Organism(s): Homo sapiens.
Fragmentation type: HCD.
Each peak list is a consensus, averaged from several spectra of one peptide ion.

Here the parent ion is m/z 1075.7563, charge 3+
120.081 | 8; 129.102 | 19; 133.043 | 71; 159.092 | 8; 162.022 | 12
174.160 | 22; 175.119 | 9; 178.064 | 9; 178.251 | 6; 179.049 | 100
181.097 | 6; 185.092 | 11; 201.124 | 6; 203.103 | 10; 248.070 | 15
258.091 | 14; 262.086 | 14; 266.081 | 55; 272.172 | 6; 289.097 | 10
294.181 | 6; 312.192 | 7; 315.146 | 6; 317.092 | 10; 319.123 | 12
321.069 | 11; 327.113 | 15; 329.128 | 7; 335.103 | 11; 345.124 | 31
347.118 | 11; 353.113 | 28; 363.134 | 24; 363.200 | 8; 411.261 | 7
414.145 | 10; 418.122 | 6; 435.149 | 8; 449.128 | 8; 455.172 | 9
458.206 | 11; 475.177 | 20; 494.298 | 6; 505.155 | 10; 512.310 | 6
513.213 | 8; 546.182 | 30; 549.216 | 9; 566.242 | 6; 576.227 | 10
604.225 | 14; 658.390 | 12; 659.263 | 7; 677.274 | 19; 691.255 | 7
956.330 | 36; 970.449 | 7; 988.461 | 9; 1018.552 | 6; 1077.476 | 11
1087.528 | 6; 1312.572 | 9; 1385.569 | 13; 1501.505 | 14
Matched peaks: 179.049 y1 | 266.081 y2 | 353.113 y3 | 956.330 y8 | 1501.505 y12 | 203.103 b2 | 363.134 b3 | 549.216 b4 | 677.274 b5 | 988.461 b8 | 1087.528 b9 | 248.070 y2-H2O | 335.103 y3-H2O | 185.092 b2-H2O | 345.124 b3-H2O | 659.263 b5-H2O | 970.449 b8-H2O | 201.124 internal VT | 258.091 internal PC[Carbamidomethyl] | 262.086 internal TC[Carbamidomethyl] | 289.097 internal C[Carbamidomethyl]Q | 294.181 internal PTI-H2O | 312.192 internal PTI | 315.146 internal WQ | 319.123 internal C[Carbamidomethyl]W-CO | 321.069 internal C[Carbamidomethyl]C[Carbamidomethyl] | 347.118 internal C[Carbamidomethyl]W | 411.261 internal PTIV | 418.122 internal PC[Carbamidomethyl]C[Carbamidomethyl] | 449.128 internal C[Carbamidomethyl]C[Carbamidomethyl]Q | 475.177 internal C[Carbamidomethyl]WQ | 505.155 internal PSC[Carbamidomethyl]C[Carbamidomethyl] | 512.310 internal PTIVT | 546.182 internal PC[Carbamidomethyl]C[Carbamidomethyl]Q | 576.227 internal TC[Carbamidomethyl]WQ | 604.225 internal PSC[Carbamidomethyl]C[Carbamidomethyl]V | 691.255 internal PSC[Carbamidomethyl]C[Carbamidomethyl]VS | 133.043 imm(C(cam)) | 159.092 imm(W)
Putative IDs:
1. TTC[Carbamidomethyl]WQPTIVTTC[Carbamidomethyl]SSTPC[Carbamidomethyl]C[Carbamidomethyl]QPSC[Carbamidomethyl]C[Carbamidomethyl]VSSC[Carbamidomethyl] (confidence 90%)
Modifications: carbamidomethylation on C3, carbamidomethylation on C12, carbamidomethylation on C17, carbamidomethylation on C18, carbamidomethylation on C22, carbamidomethylation on C23 and carbamidomethylation on C27 | Share of listed intensity explained: 74% | Taxon: Homo sapiens